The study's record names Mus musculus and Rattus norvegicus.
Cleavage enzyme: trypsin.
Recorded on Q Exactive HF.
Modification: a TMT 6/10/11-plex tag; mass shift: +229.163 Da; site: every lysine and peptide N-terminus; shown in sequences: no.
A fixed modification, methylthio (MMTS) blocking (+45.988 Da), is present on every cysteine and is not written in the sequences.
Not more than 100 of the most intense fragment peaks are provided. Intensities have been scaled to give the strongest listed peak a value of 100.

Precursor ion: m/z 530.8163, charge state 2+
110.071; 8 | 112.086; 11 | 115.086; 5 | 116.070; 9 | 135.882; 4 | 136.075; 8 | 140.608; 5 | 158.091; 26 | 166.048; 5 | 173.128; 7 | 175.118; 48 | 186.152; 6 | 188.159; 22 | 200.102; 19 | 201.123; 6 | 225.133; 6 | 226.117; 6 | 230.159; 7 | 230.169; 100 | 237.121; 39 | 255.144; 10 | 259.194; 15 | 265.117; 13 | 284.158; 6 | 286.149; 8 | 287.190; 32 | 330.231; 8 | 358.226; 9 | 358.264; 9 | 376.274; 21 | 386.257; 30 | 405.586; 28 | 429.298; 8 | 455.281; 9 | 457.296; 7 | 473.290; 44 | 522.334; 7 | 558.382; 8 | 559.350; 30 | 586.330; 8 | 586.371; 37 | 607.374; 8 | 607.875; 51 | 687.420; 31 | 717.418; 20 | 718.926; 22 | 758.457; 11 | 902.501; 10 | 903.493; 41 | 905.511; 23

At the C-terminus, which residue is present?
Arginine (R)

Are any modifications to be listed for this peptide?
No, none.

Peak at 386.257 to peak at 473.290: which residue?
Gap 87.033: serine (S), residue mass 87.032.

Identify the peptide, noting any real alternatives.
GVSLTAQR (prob. 99%)

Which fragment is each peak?
* 112.086 = Imm-R-17
* 158.091 = y1-17
* 175.118 = y1
* 230.169 = whole tag
* 259.194 = a1
* 286.149 = y2-17
* 287.190 = b1
* 358.264 = a2
* 386.257 = b2
* 455.281 = b3-18
* 473.290 = b3
* 558.382 = a4
* 586.371 = b4
* 687.420 = b5
* 758.457 = b6

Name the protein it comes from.
Kidney mitochondrial carrier protein 1 (Slc25a30, Q9CR58, Mus musculus), residues 164 to 171; it is shared, with other genes numbering 1.

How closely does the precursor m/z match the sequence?
Calculated m/z: 530.8193; error: -5.6 ppm.

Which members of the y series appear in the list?
y1.

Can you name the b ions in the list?
b1, b2, b3, b4, b5 and b6.